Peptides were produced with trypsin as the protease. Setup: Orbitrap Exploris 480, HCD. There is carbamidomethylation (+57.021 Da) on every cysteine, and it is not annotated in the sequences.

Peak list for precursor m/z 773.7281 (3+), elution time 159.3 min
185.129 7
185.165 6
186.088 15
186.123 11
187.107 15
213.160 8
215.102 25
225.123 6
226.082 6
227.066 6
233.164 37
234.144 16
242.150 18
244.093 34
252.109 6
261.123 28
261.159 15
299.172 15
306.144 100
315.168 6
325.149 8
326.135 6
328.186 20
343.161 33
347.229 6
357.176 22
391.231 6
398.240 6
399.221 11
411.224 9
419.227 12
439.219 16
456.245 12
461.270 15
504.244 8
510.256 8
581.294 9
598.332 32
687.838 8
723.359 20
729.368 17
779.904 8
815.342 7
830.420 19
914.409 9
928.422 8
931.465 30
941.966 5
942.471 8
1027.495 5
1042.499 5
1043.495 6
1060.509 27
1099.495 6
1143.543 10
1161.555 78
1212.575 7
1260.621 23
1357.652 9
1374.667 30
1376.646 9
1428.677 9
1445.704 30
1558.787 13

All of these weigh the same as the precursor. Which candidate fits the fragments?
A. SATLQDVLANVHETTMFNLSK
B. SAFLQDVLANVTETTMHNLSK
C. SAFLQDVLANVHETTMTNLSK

SAFLQDVLANVTETTMHNLSK, option B.

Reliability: 0.99
Matched peaks: 306.144: b3, 1161.555: y10, 233.164: internal FL-CO, 244.093: internal QD, 343.161: internal QDV, 598.332: y5, 1374.667: y12, 1445.704: y13, 931.465: y8, 1060.509: y9, 215.102: internal DV, 1260.621: y11, 357.176: internal LQD, 328.186: internal DVL, 723.359: y13++, 830.420: y7, 242.150: internal LQ, 729.368: y6, 234.144: y2, 461.270: y4, 187.107: internal DV-CO, 186.088: internal AN, 299.172: internal LAN, 261.159: internal FL, 1558.787: y14, 456.245: internal LQDV, 419.227: b4, 399.221: internal DVLA, 1143.543: y10-H2O, 1357.652: y12-NH3, 1428.677: y13-NH3, 213.160: internal VL, 942.471: y17-NH3++, 779.904: y14++, 504.244: internal FLQD, 687.838: y12++, 185.129: internal LA, 252.109: internal HN, 185.165: internal VL-CO, 391.231: a4, 347.229: y3, 398.240: internal VLAN, 1043.495: y9-H2O isotope, 315.168: internal NVT, 941.966: y17-H2O++, 1042.499: y9-H2O